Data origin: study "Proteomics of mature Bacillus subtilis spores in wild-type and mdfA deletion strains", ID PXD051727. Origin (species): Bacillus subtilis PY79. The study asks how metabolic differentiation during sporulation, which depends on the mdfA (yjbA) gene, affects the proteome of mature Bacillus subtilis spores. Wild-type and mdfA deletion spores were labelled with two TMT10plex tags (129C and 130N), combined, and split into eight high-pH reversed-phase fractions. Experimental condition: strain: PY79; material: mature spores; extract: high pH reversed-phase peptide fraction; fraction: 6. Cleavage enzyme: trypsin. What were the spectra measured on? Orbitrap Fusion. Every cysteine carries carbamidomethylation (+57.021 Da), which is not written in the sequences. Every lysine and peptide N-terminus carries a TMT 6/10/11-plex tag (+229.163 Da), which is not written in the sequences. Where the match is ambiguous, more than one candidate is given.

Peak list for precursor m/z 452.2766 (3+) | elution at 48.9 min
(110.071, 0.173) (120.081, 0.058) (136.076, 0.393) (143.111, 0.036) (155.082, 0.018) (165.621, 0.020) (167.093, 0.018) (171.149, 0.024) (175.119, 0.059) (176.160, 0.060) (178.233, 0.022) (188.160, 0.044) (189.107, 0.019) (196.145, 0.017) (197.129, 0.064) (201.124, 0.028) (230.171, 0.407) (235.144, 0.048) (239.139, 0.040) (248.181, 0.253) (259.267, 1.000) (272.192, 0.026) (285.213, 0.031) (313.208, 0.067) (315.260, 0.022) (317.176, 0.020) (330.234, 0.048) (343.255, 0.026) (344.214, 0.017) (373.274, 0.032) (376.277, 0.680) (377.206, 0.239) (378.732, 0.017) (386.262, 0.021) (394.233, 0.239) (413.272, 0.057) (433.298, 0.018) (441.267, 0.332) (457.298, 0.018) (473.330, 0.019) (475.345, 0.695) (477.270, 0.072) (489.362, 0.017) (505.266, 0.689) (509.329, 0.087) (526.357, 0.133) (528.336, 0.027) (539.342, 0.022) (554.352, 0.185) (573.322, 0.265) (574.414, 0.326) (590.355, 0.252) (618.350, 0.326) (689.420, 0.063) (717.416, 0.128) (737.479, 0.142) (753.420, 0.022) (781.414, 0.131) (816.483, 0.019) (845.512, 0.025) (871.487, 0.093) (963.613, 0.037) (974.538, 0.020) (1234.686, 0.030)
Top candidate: M[Oxidation]QIYVVK
Estimated confidence: 99%
Next best: -
PTMs: oxidation on M1 | Molecular formula: C57[13C]8H109N11[15N]2O15S | Mass error: -1.2 ppm | Explained intensity: 59% | Source protein: Cortical fragment-lytic enzyme (sleL, P37531) | Protein positions: 1-7 | Taxon: Bacillus subtilis | Precursor neutral mass: 1353.808 Da | Residues the ladder does not order: none
Peak labels:
(110.071, 0.173) [unknown] (120.081, 0.058) [unknown] (136.076, 0.393) [immonium Y] (143.111, 0.036) [unknown] (155.082, 0.018) [unknown] (165.621, 0.020) [unknown] (167.093, 0.018) [unknown] (171.149, 0.024) [unknown] (175.119, 0.059) [unknown] (176.160, 0.060) [unknown] (178.233, 0.022) [unknown] (188.160, 0.044) [unknown] (189.107, 0.019) [unknown] (196.145, 0.017) [unknown] (197.129, 0.064) [unknown] (201.124, 0.028) [unknown] (230.171, 0.407) [tag ion] (235.144, 0.048) [unknown] (239.139, 0.040) [unknown] (248.181, 0.253) [unknown] (259.267, 1.000) [unknown] (272.192, 0.026) [unknown] (285.213, 0.031) [unknown] (313.208, 0.067) [unknown] (315.260, 0.022) [unknown] (317.176, 0.020) [unknown] (330.234, 0.048) [unknown] (343.255, 0.026) [unknown] (344.214, 0.017) [unknown] (373.274, 0.032) [unknown] (376.277, 0.680) [y1] (377.206, 0.239) [b1] (378.732, 0.017) [unknown] (386.262, 0.021) [unknown] (394.233, 0.239) [unknown] (413.272, 0.057) [unknown] (433.298, 0.018) [unknown] (441.267, 0.332) [b2-CH4SO] (457.298, 0.018) [unknown] (473.330, 0.019) [unknown] (475.345, 0.695) [y2] (477.270, 0.072) [a2] (489.362, 0.017) [unknown] (505.266, 0.689) [b2] (509.329, 0.087) [unknown] (526.357, 0.133) [unknown] (528.336, 0.027) [unknown] (539.342, 0.022) [unknown] (554.352, 0.185) [b3-CH4SO] (573.322, 0.265) [unknown] (574.414, 0.326) [y3] (590.355, 0.252) [a3] (618.350, 0.326) [b3] (689.420, 0.063) [unknown] (717.416, 0.128) [b4-CH4SO] (737.479, 0.142) [y4] (753.420, 0.022) [a4] (781.414, 0.131) [b4] (816.483, 0.019) [b5-CH4SO] (845.512, 0.025) [unknown] (871.487, 0.093) [unknown] (963.613, 0.037) [unknown] (974.538, 0.020) [unknown] (1234.686, 0.030) [unknown]